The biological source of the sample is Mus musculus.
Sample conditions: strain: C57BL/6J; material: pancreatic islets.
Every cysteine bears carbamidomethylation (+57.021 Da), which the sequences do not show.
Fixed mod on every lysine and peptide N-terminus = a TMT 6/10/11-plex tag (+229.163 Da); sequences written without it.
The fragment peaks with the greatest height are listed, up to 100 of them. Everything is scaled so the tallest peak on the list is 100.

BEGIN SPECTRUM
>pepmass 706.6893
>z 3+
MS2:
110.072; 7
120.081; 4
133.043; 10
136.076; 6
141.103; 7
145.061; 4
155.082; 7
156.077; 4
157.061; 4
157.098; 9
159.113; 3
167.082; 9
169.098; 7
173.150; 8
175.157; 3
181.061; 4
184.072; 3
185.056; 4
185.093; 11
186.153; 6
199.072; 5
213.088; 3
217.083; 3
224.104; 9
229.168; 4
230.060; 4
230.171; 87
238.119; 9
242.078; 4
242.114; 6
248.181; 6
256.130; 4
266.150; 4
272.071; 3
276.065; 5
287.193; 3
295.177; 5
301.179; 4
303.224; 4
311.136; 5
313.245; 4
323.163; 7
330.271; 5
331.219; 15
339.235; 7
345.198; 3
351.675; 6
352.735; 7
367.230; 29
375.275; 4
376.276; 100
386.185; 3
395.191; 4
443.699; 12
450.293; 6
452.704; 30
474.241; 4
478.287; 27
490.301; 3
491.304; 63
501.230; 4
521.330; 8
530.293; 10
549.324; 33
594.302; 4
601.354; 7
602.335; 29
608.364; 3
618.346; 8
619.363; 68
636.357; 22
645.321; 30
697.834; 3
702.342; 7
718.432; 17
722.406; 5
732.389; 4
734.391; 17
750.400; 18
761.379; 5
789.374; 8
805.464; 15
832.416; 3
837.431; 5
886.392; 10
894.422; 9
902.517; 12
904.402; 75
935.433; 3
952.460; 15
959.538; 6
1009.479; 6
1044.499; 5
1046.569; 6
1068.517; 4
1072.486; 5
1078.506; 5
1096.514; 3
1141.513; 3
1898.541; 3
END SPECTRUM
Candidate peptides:
#1 HYN[+0.9840]GSDPASGPSVQDK (prob. 0.99)
Modified residues: deamidation on N3
Calculated mass: 2117.0431 Da
Precursor error: +1.4 ppm
Matched intensity: 68%
Bonds covered: 15 of 15
Peak identities:
m/z 110.072: imm H
m/z 136.076: imm Y
m/z 141.103: int PA-CO
m/z 145.061: int GS
m/z 155.082: int GP
m/z 157.098: int PS-CO
m/z 167.082: int PS-H2O
m/z 169.098: int PA
m/z 185.093: int PS
m/z 213.088: int DP
m/z 224.104: int SGP-H2O
m/z 230.171: intact tag
m/z 238.119: int PAS-H2O
m/z 242.114: int SGP
m/z 256.130: int PAS
m/z 301.179: y3-H2O^2
m/z 323.163: b3^2
m/z 339.235: a1
m/z 351.675: b4^2
m/z 367.230: b1
m/z 376.276: y1
m/z 386.185: b5-H2O^2
m/z 395.191: b5^2
m/z 443.699: b6-H2O^2
m/z 452.704: b6^2
m/z 491.304: y2
m/z 501.230: b7^2
m/z 530.293: b2
m/z 601.354: y3-H2O
m/z 602.335: y3-NH3
m/z 619.363: y3
m/z 645.321: b3
m/z 702.342: b4
m/z 718.432: y4
m/z 761.379: a5
m/z 789.374: b5
m/z 805.464: y5
m/z 886.392: b6-H2O
m/z 902.517: y6
m/z 904.402: b6
m/z 959.538: y7
m/z 1044.499: a8
m/z 1046.569: y8
m/z 1072.486: b8
m/z 1141.513: b9-H2O